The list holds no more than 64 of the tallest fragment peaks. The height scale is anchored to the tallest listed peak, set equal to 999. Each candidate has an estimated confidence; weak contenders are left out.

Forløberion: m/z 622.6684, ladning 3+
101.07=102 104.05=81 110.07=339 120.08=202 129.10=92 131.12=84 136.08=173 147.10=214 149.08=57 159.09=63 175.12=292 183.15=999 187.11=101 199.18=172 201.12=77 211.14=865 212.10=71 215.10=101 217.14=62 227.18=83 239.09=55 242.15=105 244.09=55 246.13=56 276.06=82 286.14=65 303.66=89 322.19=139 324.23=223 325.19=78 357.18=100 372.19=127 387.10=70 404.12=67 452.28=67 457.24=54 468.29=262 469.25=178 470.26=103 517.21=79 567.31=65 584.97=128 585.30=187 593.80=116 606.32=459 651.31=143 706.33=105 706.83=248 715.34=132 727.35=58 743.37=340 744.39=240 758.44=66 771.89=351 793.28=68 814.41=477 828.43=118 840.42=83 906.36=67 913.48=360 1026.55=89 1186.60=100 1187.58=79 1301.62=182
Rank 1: LPLLQDC[Carbamidomethyl]IVAHHFFR 0.99
Precursor mass error: +3.4 ppm
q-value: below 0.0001
From protein: Uncharacterized protein (CHLRE_08g364000v5, A0A2K3DGQ3)
Protein's organism: Chlamydomonas reinhardtii
Assigned peaks: a2 = 183.15, b2 = 211.14, y6 = 814.41, y4 = 606.32, y7 = 913.48, y12++ = 771.89, y5 = 743.37, immonium H = 110.07, y1 = 175.12, y11-NH3++ = 706.83, b3 = 324.23, immonium F = 120.08, y14+++ isotope = 585.30, y10 = 1301.62, y3 = 469.25, internal-LL-CO = 199.18, y10++ = 651.31, y2 = 322.19, y11++ = 715.34, y14+++ = 584.97, y5++ = 372.19, y13++ = 828.43, y9++ = 593.80, y11-H2O++ = 706.33, internal-LQ = 242.15, internal-LLQD = 470.26, immonium Q = 101.07, internal-LQD = 357.18, y9 = 1186.60, y4++ = 303.66, b7 = 840.42, internal-LL = 227.18, internal-DC[Carbamidomethyl] = 276.06, internal-LQDC[Carbamidomethyl] = 517.21, internal-PLLQ = 452.28, internal-QDC[Carbamidomethyl] = 404.12, internal-PLLQD = 567.31, internal-QD = 244.09, y7++ = 457.24

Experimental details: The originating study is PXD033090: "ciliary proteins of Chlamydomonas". In terms of species, the sample is from Chlamydomonas reinhardtii. The enzyme used for digestion was trypsin. The measurements used Q Exactive HF as the mass spectrometer and HCD for fragmentation.